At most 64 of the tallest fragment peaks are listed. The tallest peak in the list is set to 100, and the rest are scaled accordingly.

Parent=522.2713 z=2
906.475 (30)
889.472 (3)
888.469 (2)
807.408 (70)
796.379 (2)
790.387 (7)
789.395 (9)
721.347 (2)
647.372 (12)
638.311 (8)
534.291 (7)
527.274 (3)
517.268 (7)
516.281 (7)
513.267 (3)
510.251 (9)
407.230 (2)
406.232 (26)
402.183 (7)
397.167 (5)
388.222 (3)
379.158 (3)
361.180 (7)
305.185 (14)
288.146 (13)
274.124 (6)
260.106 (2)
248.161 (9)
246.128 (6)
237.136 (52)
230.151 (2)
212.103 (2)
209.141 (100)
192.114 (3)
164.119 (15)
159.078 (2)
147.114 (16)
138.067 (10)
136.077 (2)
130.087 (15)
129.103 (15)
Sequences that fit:
1. HVC[Carbamidomethyl]LQTGTK, 99%
Formula: C43H74N14O14S
Monoisotopic mass: 1042.5230 Da
Precursor mass error: +4.9 ppm
Bond coverage: 8 of 8
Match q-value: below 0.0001
Observed mass: 1042.528 Da
Ion assignments:
906.475 (30) (y8+)
889.472 (3) (y8-H2O+ isotope)
888.469 (2) (y8-H2O+)
807.408 (70) (y7+)
796.379 (2) (b7+)
790.387 (7) (y7-NH3+)
789.395 (9) (y7-H2O+)
721.347 (2) (b6-H2O+)
647.372 (12) (y6+)
638.311 (8) (b5+)
534.291 (7) (y5+)
527.274 (3) (?)
517.268 (7) (y5-NH3+)
516.281 (7) (y5-H2O+)
513.267 (3) (precursor-H2O++)
510.251 (9) (b4+)
407.230 (2) (?)
406.232 (26) (y4+)
402.183 (7) (internal C[Carbamidomethyl]LQ)
397.167 (5) (b3+)
388.222 (3) (y4-H2O+)
379.158 (3) (b3-H2O+)
361.180 (7) (b6-H2O++)
305.185 (14) (y3+)
288.146 (13) (?)
274.124 (6) (internal C[Carbamidomethyl]L)
260.106 (2) (internal VC[Carbamidomethyl])
248.161 (9) (y2+)
246.128 (6) (internal C[Carbamidomethyl]L-CO)
237.136 (52) (b2+)
230.151 (2) (y2-H2O+)
212.103 (2) (?)
209.141 (100) (a2+)
192.114 (3) (?)
164.119 (15) (?)
159.078 (2) (internal TG)
147.114 (16) (y1+)
138.067 (10) (?)
136.077 (2) (?)
130.087 (15) (y1-NH3+)
129.103 (15) (y1-H2O+)

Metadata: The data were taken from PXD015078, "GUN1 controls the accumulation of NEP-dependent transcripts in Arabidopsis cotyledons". The specimen is from Arabidopsis thaliana. Experimental condition: strain: Col-0; genotype: wild type; material: seedlings (cotyledons); treatment: none (no lincomycin); time: 6 days after sowing; extract: soluble protein fraction. Digestion protease: trypsin. Instrument for these spectra: Q Exactive.